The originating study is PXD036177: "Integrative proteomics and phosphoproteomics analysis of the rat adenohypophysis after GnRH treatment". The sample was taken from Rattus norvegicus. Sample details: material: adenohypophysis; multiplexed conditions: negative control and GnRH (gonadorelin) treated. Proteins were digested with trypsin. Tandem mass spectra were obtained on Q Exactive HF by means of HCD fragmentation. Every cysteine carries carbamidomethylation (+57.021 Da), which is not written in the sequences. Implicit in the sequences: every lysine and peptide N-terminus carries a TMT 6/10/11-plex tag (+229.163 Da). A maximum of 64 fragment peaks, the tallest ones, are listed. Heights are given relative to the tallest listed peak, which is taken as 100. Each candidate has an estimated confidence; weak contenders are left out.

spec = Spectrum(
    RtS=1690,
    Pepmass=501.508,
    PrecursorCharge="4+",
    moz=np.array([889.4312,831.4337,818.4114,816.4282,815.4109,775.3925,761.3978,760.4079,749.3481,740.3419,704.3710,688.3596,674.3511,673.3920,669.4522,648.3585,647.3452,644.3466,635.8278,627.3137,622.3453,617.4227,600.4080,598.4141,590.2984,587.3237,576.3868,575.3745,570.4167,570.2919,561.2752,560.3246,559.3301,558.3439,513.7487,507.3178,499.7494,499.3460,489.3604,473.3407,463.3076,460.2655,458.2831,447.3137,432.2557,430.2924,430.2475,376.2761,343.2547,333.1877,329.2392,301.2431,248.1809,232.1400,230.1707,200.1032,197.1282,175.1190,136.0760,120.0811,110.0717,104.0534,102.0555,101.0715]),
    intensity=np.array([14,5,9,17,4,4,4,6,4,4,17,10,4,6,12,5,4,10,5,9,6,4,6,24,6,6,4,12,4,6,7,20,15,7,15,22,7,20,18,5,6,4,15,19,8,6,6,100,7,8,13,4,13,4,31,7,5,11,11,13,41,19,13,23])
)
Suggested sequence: VEEGMNHINQDMK (prob. 0.99)
Chemical formula: C78[13C]8H141N21[15N]2O27S2; Monoisotopic mass: 2002.0018 Da; Bonds covered: 12 of 12; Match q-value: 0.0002; Precursor neutral mass: 2002.003 Da
Identified fragments: y1 = 376.2761, immonium H = 110.0717, tag ion = 230.1707, immonium Q = 101.0715, y2 = 507.3178, immonium M = 104.0534, b7(2+) = 513.7487, b2 = 458.2831, a3 = 559.3301, b6 = 889.4312, immonium E = 102.0555, b1 = 329.2392, b4 = 644.3466, b9(2+) = 627.3137, b8(2+) = 570.2919, y3 = 622.3453, b3 = 587.3237, a2 = 430.2924, a1 = 301.2431, b11-NH3(2+) = 740.3419, b5 = 775.3925